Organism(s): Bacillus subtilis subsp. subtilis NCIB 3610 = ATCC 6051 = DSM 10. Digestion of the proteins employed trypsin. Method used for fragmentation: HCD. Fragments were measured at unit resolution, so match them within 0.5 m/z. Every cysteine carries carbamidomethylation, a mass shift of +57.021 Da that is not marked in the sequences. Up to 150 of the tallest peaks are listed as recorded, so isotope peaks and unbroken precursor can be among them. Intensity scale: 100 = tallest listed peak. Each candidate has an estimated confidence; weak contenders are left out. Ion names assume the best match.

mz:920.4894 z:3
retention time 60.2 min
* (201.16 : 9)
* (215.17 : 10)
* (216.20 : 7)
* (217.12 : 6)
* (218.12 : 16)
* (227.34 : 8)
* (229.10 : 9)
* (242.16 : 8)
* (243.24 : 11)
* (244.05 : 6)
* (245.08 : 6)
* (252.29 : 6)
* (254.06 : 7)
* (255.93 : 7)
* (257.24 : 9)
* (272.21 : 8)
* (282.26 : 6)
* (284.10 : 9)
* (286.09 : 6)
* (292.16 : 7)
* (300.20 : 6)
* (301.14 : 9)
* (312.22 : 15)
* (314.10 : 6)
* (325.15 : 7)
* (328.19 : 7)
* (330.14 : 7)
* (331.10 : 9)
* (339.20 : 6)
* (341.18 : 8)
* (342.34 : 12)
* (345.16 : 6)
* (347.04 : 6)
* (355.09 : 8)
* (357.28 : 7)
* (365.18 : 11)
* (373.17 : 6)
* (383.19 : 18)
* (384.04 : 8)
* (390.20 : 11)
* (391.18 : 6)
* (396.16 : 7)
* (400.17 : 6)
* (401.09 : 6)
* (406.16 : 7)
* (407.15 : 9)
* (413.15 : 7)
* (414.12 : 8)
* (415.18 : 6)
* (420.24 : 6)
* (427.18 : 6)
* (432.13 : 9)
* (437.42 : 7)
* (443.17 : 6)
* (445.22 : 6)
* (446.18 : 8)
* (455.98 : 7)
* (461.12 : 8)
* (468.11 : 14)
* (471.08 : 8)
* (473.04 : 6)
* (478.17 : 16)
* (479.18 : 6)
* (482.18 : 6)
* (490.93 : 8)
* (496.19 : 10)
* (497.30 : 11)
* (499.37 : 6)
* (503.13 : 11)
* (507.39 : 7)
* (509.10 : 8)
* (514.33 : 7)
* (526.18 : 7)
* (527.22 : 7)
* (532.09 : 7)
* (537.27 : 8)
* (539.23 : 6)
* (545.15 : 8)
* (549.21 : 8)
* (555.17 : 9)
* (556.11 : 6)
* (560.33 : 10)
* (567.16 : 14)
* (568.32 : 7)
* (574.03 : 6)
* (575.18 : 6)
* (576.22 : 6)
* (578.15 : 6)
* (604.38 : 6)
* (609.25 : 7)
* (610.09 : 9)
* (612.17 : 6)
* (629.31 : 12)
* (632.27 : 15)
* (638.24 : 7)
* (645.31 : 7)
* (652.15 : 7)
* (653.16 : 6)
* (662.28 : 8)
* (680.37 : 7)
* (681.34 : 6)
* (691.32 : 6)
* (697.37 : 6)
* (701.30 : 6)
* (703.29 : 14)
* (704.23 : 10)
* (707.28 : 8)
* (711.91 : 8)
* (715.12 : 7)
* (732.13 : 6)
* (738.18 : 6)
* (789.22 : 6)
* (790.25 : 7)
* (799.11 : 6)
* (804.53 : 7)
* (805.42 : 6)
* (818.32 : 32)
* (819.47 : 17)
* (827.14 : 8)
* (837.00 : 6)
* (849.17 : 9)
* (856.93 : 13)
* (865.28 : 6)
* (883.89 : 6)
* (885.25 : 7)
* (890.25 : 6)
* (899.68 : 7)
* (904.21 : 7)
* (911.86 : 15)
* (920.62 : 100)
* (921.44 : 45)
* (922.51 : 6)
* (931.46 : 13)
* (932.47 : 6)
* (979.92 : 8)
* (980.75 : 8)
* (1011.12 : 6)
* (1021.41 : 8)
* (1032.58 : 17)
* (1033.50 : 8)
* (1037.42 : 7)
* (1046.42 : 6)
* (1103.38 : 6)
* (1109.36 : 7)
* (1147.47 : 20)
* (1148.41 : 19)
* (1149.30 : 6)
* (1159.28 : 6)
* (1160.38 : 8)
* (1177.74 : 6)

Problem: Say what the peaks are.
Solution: [(218.12, "y2"), (254.06, "a3"), (314.10, "y3-NH3"), (331.10, "y3"), (383.19, "b4"), (414.12, "y4-H2O"), (432.13, "y4"), (478.17, "b5-H2O"), (479.18, "b5-H2O isotope"), (496.19, "b5"), (527.22, "y5-H2O"), (549.21, "b6-H2O"), (567.16, "b6"), (568.32, "b6 isotope"), (632.27, "y6"), (662.28, "b7-H2O"), (680.37, "b7"), (703.29, "y7"), (818.32, "y8"), (819.47, "y8 isotope"), (931.46, "y9"), (932.47, "y9 isotope"), (1021.41, "b10"), (1032.58, "y10"), (1033.50, "y10 isotope"), (1147.47, "y11")]

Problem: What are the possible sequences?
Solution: IAPTIALNNLNADYQDTIDASLTIAK
Match probability: 0.99
Other contenders: none close

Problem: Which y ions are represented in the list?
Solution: y2, y3, y4, y6, y7, y8, y9, y10 and y11.

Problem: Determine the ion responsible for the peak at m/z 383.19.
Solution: m/z 383.19 corresponds to b4, i.e. the first 4 residues (IAPT), charge 1+.

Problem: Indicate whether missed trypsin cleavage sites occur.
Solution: It has none.

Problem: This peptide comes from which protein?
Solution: Putative ABC transporter substrate-binding lipoprotein YhfQ (yhfQ, C0SP94), residues 133 to 158.